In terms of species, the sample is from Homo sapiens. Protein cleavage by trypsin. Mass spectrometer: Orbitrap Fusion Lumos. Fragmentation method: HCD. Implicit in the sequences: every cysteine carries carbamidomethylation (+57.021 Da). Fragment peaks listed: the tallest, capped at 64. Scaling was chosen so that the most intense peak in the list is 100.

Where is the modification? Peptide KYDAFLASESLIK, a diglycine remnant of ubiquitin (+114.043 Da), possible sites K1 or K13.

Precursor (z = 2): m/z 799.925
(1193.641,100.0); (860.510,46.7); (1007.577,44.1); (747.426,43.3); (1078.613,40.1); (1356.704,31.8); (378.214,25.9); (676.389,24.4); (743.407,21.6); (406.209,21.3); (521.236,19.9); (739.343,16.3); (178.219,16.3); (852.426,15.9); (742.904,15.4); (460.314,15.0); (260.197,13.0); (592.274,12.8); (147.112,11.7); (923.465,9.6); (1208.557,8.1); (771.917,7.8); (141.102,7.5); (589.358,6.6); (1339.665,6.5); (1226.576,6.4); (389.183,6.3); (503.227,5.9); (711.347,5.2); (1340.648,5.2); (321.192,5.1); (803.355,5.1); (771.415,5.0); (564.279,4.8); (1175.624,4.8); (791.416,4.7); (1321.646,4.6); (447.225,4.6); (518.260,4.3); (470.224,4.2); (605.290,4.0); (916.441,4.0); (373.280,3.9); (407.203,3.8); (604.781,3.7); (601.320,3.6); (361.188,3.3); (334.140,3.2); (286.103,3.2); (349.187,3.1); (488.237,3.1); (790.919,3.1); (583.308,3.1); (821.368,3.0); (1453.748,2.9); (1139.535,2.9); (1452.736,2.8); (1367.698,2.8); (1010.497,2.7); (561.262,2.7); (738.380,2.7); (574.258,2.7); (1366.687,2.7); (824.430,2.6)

With the modification on K1 there is a fit to y8 at 860.510, y9 at 1007.577 and y11 at 1193.641; with it on K13 there is not. The modification is assigned to K1: K(gg)YDAFLASESLIK.

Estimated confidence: 99%
Assignments:
mz,ion
147.11,y1
260.20,y2
373.28,y3
460.31,y4
589.36,y5
676.39,y6
747.43,y7
860.51,y8
1007.58,y9
1078.61,y10
1193.64,y11
1356.70,y12
406.21,b2
521.24,b3
592.27,b4
739.34,b5
852.43,b6
923.47,b7
1010.50,b8
1139.54,b9
1226.58,b10
1339.67,b11
1452.74,b12
1175.62,y11-H2O
389.18,b2-NH3
503.23,b3-H2O
574.26,b4-H2O
561.26,b9-H2O²⁺
1208.56,b10-H2O
604.78,b10-H2O²⁺
1321.65,b11-H2O
378.21,a2
564.28,a4
711.35,a5
824.43,a6
790.92,precursor-H2O²⁺
791.42,precursor-NH3²⁺
334.14,internal DAF
447.23,internal DAFL
1453.75,b12 isotope